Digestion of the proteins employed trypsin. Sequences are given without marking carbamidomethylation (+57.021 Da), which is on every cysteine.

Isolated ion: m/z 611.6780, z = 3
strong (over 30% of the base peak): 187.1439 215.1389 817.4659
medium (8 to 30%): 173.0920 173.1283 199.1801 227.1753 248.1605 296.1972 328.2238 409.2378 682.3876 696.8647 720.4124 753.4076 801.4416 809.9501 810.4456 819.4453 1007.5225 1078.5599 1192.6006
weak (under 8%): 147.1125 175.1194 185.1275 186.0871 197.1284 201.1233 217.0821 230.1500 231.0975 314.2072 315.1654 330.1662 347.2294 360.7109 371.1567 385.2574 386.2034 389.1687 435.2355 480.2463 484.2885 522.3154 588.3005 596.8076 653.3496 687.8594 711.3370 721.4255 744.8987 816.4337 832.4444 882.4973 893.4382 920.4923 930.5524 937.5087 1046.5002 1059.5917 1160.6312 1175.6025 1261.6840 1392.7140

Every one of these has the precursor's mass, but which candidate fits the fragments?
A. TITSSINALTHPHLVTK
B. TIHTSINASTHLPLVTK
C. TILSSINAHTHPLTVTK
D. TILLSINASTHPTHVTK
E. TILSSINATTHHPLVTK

Answer: D, TILLSINASTHPTHVTK. Matched b and y ions: 5 for A, 6 for B, 10 for C, 18 for D and 7 for E.

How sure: secure, 99%
Peak annotations: y(1) (147.1125), internal-LS-CO (173.1283), internal-NA (186.0871), a(2) (187.1439), b(2)-H2O (197.1284), internal-IL-CO (199.1801), internal-LS (201.1233), b(2) (215.1389), internal-IL (227.1753), y(2)-H2O (230.1500), y(2) (248.1605), internal-LLS-H2O (296.1972), internal-LLS (314.2072), internal-SIN (315.1654), b(3) (328.2238), y(3) (347.2294), internal-SINA (386.2034), internal-PTHV (435.2355), y(4) (484.2885), y(11)-NH3²⁺ (588.3005), y(11)²⁺ (596.8076), y(12)²⁺ (653.3496), y(6) (682.3876), y(13)-H2O²⁺ (687.8594), y(13)²⁺ (696.8647), y(14)-NH3²⁺ (744.8987), y(14)²⁺ (753.4076), y(7)-H2O (801.4416), y(15)²⁺ (809.9501), y(15)²⁺ 13C (810.4456), y(7) (819.4453), y(8) (920.4923), y(9) (1007.5225), y(10) (1078.5599), y(11) (1192.6006), y(13) (1392.7140)